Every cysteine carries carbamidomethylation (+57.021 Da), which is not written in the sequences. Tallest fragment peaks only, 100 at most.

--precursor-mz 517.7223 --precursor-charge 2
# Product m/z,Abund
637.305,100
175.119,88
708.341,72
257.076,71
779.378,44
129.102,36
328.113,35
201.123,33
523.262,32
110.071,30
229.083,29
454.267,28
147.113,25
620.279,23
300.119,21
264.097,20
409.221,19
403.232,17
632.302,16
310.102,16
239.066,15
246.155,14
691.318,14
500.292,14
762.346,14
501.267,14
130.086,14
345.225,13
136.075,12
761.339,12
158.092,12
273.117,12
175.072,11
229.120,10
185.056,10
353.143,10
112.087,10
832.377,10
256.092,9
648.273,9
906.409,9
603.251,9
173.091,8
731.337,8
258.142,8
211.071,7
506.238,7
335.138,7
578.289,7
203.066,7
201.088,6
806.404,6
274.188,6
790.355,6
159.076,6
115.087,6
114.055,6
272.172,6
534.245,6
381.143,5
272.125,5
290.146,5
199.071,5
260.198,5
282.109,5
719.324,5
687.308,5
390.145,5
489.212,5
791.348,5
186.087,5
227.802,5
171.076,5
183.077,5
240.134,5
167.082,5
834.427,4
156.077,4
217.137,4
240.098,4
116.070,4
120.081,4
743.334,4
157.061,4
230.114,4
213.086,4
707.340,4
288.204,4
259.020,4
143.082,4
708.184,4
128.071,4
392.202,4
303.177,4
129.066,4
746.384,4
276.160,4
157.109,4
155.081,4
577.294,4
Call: DSAEDGDLGR
How sure: good, 90%
Mods: none
Molecular formula: C39H63N13O20
Calculated mass: 1033.4312 Da
Mass error: -1.1 ppm
Bond coverage: 5 of 9
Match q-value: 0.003
Neutral mass: 1033.430 Da
Order taken from the database: D1-S2, D5-D7, L8-G9
Identified fragments: 175.119 y1 | 345.225 y3 | 632.302 y6 | 761.339 y7 | 832.377 y8 | 203.066 b2 | 157.109 y1-H2O | 158.092 y1-NH3 | 743.334 y7-H2O | 185.056 b2-H2O | 256.092 b3-H2O | 175.072 a2 | 112.087 immonium R-NH3

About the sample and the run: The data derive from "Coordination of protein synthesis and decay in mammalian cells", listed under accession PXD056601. The sample originates from Mus musculus. The proteins had been digested by trypsin. How were the spectra acquired? On Orbitrap Exploris 480, using HCD.